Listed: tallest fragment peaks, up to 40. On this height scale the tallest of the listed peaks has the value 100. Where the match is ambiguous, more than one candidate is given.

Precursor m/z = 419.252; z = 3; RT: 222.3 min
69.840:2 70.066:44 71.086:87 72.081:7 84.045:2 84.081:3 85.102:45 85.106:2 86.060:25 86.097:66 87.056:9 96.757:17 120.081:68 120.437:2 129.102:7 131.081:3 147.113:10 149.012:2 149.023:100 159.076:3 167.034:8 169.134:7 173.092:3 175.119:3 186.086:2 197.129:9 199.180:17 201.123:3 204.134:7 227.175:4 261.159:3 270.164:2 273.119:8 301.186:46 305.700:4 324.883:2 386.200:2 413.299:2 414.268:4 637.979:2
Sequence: IISANFPVIPGK 0.99
Mods: none
Formula: C60H98N14O15
Intensity explained: 52%
Bond coverage: 6 of 11
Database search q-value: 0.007
Protein match: S-formylglutathione hydrolase (TRIADDRAFT_20067, B3RKR2)
Fragment ions: 70.066 immonium P; 72.081 immonium V; 84.081 immonium K-NH3; 86.097 immonium L/I; 87.056 immonium N; 120.081 immonium F; 129.102 y1-H2O; 131.081 internal SA-CO; 147.113 y1; 159.076 internal SA; 169.134 internal PV-CO; 186.086 internal AN; 197.129 internal PV; 199.180 a2; 201.123 internal IS; 204.134 y2; 227.175 b2; 273.119 internal SAN; 301.186 y3; 305.700 y6++; 386.200 internal ISAN; 414.268 y4

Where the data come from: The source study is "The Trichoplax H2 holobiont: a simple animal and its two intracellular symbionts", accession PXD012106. Species: Trichoplax sp. H2. Sample conditions: material: whole animals. The digestion used trypsin. Tandem mass spectra were obtained on Q Exactive by means of HCD fragmentation.